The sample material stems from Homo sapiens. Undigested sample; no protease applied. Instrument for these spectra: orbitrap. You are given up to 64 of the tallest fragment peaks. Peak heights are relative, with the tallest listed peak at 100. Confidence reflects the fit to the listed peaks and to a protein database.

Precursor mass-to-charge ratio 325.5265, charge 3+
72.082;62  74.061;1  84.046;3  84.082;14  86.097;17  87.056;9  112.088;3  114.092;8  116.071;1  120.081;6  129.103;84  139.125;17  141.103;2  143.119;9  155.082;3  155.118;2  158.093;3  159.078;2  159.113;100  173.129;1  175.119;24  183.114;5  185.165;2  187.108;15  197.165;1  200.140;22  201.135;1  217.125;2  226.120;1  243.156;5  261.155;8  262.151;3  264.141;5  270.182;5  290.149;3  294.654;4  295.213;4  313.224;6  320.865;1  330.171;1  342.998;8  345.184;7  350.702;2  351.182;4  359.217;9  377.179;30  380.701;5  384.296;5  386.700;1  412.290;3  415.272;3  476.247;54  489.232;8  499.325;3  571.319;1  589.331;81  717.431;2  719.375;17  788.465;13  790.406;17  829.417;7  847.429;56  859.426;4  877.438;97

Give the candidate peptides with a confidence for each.
SVAKIVSDR
Confidence: almost certain, 99%

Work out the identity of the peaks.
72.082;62[Imm-V]  74.061;1[?]  84.046;3[?]  84.082;14[Imm-K-NH3]  86.097;17[Imm-L/I]  87.056;9[?]  112.088;3[Imm-R-NH3]  114.092;8[?]  116.071;1[?]  120.081;6[?]  129.103;84[?]  139.125;17[?]  141.103;2[?]  143.119;9[?]  155.082;3[?]  155.118;2[?]  158.093;3[y1-NH3]  159.078;2[?]  159.113;100[a2]  173.129;1[?]  175.119;24[y1]  183.114;5[?]  185.165;2[?]  187.108;15[b2]  197.165;1[?]  200.140;22[int(AK)]  201.135;1[?]  217.125;2[?]  226.120;1[?]  243.156;5[?]  261.155;8[?]  262.151;3[?]  264.141;5[?]  270.182;5[?]  290.149;3[y2]  294.654;4[?]  295.213;4[?]  313.224;6[int(AKI)]  320.865;1[?]  330.171;1[?]  342.998;8[?]  345.184;7[?]  350.702;2[y6-NH3^2+]  351.182;4[?]  359.217;9[y6^2+]  377.179;30[y3]  380.701;5[?]  384.296;5[?]  386.700;1[?]  412.290;3[int(VAKI)]  415.272;3[?]  476.247;54[y4]  489.232;8[?]  499.325;3[b5]  571.319;1[y5-H2O]  589.331;81[y5]  717.431;2[y6]  719.375;17[?]  788.465;13[y7]  790.406;17[?]  829.417;7[?]  847.429;56[?]  859.426;4[?]  877.438;97[?]

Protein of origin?
Tuberin (TSC2, P49815), residues 1698 to 1706.

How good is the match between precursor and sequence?
Calculated m/z: 325.5258; error: +2.1 ppm.

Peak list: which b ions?
b2 and b5.